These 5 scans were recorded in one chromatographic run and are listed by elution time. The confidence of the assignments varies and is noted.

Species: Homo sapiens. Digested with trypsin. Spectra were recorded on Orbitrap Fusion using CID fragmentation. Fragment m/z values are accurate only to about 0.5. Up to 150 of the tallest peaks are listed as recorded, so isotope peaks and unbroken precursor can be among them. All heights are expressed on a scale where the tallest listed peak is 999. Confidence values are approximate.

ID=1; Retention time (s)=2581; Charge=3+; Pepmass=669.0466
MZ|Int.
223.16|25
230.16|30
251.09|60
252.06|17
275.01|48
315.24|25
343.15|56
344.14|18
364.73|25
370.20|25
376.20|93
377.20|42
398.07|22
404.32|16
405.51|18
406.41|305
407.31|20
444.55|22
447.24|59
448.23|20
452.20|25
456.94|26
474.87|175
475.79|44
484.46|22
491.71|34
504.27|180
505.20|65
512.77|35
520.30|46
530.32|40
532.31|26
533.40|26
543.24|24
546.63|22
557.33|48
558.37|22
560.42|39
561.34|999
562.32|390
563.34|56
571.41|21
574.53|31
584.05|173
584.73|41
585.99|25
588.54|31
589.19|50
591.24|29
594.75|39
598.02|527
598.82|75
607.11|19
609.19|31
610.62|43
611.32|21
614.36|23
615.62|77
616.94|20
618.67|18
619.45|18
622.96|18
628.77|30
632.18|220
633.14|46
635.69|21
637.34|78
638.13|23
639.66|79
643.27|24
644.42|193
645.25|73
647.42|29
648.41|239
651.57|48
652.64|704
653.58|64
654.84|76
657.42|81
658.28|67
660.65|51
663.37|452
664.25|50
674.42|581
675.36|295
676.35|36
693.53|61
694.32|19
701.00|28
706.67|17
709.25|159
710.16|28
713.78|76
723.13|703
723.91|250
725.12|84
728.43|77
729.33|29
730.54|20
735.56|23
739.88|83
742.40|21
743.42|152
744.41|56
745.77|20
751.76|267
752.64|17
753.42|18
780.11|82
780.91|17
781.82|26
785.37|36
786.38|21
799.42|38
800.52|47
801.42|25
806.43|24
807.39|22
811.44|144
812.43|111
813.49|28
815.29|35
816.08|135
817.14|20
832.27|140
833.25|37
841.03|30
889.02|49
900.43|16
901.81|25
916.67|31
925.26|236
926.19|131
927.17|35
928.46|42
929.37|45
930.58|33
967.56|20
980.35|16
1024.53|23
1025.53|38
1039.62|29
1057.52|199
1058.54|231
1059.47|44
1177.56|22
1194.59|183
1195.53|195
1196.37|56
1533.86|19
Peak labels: 376.20 y1, 447.24 y2, 504.27 y3, 561.34 y4, 674.42 y5, 811.44 y6, 406.41 y6(2+), 474.87 y7(2+), 632.18 y10(2+), 832.27 y14(2+), 343.15 b1, 557.33 b3, 614.36 b4, 743.42 b5, 800.52 b6, 928.46 b7, 1057.52 b8, 1194.59 b9, 598.02 b9(2+), 723.13 b11(2+), 751.76 b12(2+), 780.11 b13(2+), 315.24 a1, 657.42 y5-17 or b10-18(2+), 663.37 precursor-18(3+), 448.23 y2 iso1, 505.20 y3 iso1, 558.37 b3 iso1, 562.32 y4 iso1, 675.36 y5 iso1, 744.41 b5 iso1, 801.42 b6 iso1
Hits:
1) (+229.16)-LTIGEGQQ(+0.98)HHLGGAK(+229.16) | 55%
2) (+229.16)-LTIGEGQ(+0.98)QHHLGGAK(+229.16) | 45%
Precursor neutral mass: 2004.118 Da

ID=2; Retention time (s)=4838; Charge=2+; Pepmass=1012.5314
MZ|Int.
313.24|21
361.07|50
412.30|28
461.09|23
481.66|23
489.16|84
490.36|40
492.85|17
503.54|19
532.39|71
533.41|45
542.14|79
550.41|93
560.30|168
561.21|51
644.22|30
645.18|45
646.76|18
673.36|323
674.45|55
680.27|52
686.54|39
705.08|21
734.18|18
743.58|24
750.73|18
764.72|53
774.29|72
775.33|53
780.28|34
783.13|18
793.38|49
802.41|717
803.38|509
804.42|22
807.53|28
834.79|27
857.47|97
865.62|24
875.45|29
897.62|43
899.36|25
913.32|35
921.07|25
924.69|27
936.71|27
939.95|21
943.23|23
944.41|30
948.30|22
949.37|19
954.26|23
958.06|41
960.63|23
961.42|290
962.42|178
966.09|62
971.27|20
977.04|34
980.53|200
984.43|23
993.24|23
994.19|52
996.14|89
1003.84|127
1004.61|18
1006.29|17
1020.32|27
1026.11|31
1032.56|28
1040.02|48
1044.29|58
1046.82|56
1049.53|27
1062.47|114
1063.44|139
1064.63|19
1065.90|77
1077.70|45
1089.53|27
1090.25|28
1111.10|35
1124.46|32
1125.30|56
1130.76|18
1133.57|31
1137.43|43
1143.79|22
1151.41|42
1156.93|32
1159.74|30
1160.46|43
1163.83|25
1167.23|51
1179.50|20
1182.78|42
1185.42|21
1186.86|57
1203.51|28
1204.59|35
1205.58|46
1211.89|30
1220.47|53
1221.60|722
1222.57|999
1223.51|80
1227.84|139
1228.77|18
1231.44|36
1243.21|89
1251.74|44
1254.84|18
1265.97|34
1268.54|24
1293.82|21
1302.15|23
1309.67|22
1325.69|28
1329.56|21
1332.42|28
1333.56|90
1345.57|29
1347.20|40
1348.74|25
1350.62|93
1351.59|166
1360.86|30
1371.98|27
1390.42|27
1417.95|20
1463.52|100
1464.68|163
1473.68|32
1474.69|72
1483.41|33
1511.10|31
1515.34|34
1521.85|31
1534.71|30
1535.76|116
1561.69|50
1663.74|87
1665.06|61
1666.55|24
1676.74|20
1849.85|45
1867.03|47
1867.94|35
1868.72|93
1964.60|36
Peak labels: none
Hits: no reliable match
Precursor neutral mass: 2023.048 Da

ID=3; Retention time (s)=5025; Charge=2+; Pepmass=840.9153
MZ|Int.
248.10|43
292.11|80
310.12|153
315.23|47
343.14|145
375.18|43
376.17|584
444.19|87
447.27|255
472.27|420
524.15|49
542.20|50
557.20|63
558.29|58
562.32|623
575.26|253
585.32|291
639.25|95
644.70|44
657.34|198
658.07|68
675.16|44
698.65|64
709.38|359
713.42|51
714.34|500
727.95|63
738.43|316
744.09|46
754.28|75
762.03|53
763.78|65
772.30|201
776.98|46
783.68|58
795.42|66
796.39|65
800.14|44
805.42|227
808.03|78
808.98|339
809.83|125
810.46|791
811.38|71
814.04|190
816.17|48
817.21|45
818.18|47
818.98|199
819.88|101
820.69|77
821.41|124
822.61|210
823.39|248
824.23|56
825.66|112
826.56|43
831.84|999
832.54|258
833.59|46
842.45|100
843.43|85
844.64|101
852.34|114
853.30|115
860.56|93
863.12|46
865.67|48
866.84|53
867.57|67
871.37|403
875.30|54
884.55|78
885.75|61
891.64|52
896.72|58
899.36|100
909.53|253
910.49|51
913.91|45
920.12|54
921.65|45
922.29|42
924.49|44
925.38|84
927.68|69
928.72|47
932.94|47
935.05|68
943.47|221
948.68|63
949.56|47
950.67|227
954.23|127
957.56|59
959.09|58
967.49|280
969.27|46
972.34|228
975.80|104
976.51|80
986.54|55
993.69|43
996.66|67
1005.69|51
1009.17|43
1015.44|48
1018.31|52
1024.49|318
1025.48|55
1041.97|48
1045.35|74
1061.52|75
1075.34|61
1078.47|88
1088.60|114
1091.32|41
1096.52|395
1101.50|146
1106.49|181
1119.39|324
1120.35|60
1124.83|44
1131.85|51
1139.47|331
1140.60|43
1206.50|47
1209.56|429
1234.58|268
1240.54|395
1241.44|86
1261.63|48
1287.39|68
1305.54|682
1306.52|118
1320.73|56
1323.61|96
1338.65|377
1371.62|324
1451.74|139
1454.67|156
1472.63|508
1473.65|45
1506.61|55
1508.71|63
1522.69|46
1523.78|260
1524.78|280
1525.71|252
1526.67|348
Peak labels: 376.17 y1, 562.32 y2, 709.38 y3, 810.46 y4, 909.53 y5, 1024.49 y6, 1139.47 y7, 1240.54 y8, 1371.62 y9, 1472.63 y10, 805.42 y11(2+), 310.12 b3, 542.20 b5, 657.34 b6, 772.30 b7, 871.37 b8, 972.34 b9, 1119.39 b10, 1305.54 b11, 1454.67 y10-18, 292.11 b3-18, 524.15 b5-18, 639.25 b6-18, 754.28 b7-18, 853.30 b8-18, 1101.50 b10-18, 1287.39 b11-18, 831.84 precursor-18(2+), 811.38 y4 iso1, 910.49 y5 iso1, 1025.48 y6 iso1, 1120.35 b10 iso1, 1140.60 y7 iso1, 1241.44 y8 iso1, 1306.52 b11 iso1, 1473.65 y10 iso1
Hits:
1) AHTMTDDVTFWK(+229.16) | 99%
Chemical formula: C73[13C]4H114N17[15N]O22S | Bonds covered: 11 of 11 | Precursor neutral mass: 1679.816 Da | Stretches of unproven order: none

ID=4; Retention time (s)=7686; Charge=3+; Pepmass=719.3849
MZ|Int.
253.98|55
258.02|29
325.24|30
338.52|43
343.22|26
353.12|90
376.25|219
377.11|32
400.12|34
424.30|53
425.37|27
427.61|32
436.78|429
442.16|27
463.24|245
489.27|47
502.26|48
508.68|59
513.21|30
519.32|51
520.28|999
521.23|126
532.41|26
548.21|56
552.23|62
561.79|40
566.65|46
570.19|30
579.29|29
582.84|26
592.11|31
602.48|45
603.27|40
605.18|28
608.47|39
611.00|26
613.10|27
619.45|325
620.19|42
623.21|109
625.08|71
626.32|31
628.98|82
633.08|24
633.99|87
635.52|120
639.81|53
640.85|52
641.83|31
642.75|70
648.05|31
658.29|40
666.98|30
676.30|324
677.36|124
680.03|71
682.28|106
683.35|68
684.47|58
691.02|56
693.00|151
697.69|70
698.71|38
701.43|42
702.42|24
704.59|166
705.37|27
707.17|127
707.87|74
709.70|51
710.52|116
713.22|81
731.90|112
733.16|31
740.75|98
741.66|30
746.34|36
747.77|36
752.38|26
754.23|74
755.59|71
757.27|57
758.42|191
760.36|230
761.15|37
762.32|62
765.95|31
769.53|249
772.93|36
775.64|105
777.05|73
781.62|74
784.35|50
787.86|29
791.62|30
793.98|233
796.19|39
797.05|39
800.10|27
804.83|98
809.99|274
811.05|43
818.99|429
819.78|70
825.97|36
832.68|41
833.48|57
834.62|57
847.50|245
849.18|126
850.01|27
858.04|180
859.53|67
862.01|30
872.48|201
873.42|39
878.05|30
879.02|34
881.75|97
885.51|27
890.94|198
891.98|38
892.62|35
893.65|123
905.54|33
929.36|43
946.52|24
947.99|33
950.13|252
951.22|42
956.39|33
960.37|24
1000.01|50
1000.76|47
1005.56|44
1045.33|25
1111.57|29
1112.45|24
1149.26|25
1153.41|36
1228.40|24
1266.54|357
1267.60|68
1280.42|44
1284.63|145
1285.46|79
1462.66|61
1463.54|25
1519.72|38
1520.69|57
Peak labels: 376.25 y1, 463.24 y2, 520.28 y3, 676.30 y5, 775.64 y6, 872.48 y7, 436.78 y7(2+), 561.79 y9(2+), 693.00 y11(2+), 793.98 y13(2+), 858.04 y14(2+), 893.65 y15(2+), 950.13 y16(2+), 258.02 b2, 442.16 b4, 570.19 b5, 1284.63 b11, 740.75 b13(2+), 769.53 b14(2+), 818.99 b15(2+), 847.50 b16(2+), 890.94 b17(2+), 502.26 y3-18, 353.12 b3-18, 552.23 b5-18, 623.21 b6-18, 1266.54 b11-18, 682.28 b12-18(2+), 731.90 b13-18(2+), 760.36 b14-18(2+), 809.99 b15-18(2+), 619.45 y4 or y10(2+), 633.99 b11-18(2+) or y16(3+), 758.42 y12(2+) or y6-17, 377.11 y1 iso1, 521.23 y3 iso1, 677.36 y5 iso1, 873.42 y7 iso1, 1267.60 b11-18 iso1, 1285.46 b11 iso1
Hits:
1) EQLAQAMFDHIPVGVGSK(+229.16) | 99%
Chemical formula: C93[13C]4H155N24[15N]O28S | Bonds covered: 13 of 17 | Precursor neutral mass: 2155.133 Da | Stretches of unproven order: E1-Q2, A6-M7, F8-D9, H10-I11

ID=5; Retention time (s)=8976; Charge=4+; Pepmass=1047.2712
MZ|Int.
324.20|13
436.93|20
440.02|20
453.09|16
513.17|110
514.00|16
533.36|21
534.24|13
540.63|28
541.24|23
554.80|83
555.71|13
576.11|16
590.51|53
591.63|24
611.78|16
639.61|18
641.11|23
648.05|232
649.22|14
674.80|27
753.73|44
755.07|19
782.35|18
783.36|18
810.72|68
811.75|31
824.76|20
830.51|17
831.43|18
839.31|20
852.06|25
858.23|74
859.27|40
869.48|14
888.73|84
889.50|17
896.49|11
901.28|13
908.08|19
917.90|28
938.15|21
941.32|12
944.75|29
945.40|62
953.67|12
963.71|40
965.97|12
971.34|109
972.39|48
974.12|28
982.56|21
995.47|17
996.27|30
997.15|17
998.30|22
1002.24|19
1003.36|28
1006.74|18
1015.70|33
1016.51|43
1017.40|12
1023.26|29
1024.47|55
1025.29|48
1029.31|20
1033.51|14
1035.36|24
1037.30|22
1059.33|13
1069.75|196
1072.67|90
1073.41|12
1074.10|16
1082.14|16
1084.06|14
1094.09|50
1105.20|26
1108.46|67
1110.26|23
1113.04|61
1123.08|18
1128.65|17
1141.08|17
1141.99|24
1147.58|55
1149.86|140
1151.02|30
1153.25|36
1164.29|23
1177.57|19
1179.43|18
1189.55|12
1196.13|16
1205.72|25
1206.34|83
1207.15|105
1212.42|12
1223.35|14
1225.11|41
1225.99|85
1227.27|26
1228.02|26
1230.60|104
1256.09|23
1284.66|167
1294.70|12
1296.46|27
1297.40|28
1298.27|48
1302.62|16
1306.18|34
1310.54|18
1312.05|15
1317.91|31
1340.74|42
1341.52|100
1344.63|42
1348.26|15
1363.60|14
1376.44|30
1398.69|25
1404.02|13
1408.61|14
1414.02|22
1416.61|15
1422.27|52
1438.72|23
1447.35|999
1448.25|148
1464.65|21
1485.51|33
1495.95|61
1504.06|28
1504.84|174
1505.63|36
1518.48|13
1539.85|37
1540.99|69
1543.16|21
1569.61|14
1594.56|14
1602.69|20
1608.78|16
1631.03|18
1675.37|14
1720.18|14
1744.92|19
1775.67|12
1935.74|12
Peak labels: 541.24 y4, 1069.75 y18(2+), 1149.86 y19(2+), 1206.34 y20(2+), 1340.74 y23(2+), 1504.06 y26(2+), 1539.85 y27(2+), 1072.67 y28(3+), 513.17 b3, 641.11 b5, 858.23 b7, 971.34 b8, 1108.46 b9, 554.80 b9(2+), 648.05 b11(2+), 1296.46 b23(2+), 1464.65 y12-17, 888.73 b16(2+) or y23-17(3+), 514.00 b3 iso1, 859.27 b7 iso1, 972.39 b8 iso1
Hits:
1) (+229.16)-APDAGGC(+57.02)LHADPDLGVLC(+57.02)PTGC(+57.02)QLQEALLQQ(+0.98)ERPIR | 45%
2) (+229.16)-APDAGGC(+57.02)LHADPDLGVLC(+57.02)PTGC(+57.02)QLQEALLQ(+0.98)QERPIR | 20%
3) (+229.16)-APDAGGC(+57.02)LHADPDLGVLC(+57.02)PTGC(+57.02)QLQ(+0.98)EALLQQERPIR | 15%
4) (+229.16)-APDAGGC(+57.02)LHADPDLGVLC(+57.02)PTGC(+57.02)Q(+0.98)LQEALLQQERPIR | 10%
Precursor neutral mass: 4185.056 Da